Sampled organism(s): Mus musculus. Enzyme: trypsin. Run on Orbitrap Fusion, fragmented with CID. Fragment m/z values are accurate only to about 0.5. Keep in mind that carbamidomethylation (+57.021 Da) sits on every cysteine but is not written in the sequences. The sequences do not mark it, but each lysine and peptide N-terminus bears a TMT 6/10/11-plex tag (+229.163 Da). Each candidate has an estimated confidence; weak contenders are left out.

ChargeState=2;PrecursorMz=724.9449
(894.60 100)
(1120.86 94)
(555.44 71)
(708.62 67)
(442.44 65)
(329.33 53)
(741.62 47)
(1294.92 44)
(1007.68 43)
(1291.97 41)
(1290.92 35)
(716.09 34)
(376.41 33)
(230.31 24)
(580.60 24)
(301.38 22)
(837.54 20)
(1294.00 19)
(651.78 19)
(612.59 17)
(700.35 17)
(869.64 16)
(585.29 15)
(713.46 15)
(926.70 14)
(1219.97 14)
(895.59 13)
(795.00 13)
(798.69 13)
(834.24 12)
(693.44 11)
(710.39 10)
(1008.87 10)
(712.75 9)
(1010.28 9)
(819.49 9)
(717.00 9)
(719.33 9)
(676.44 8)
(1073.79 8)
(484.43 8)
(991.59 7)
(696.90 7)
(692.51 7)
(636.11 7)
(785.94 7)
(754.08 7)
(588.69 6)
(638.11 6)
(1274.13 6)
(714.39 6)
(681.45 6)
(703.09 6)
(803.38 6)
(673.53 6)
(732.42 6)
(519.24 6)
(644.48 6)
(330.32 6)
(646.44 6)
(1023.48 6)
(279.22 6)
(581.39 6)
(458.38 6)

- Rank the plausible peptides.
  VLIGEGAGFK
ID confidence: 99%

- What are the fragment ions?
  * 301.38 = a1
* 329.33 = b1
* 376.41 = y1
* 442.44 = b2
* 555.44 = b3
* 580.60 = y3
* 612.59 = b4
* 708.62 = y5
* 716.09 = parent-H2O++
* 741.62 = b5
* 798.69 = b6
* 819.49 = y6-H2O
* 837.54 = y6
* 869.64 = b7
* 894.60 = y7
* 895.59 = y7 isotope
* 926.70 = b8
* 1007.68 = y8
* 1008.87 = y8 isotope
* 1073.79 = b9
* 1120.86 = y9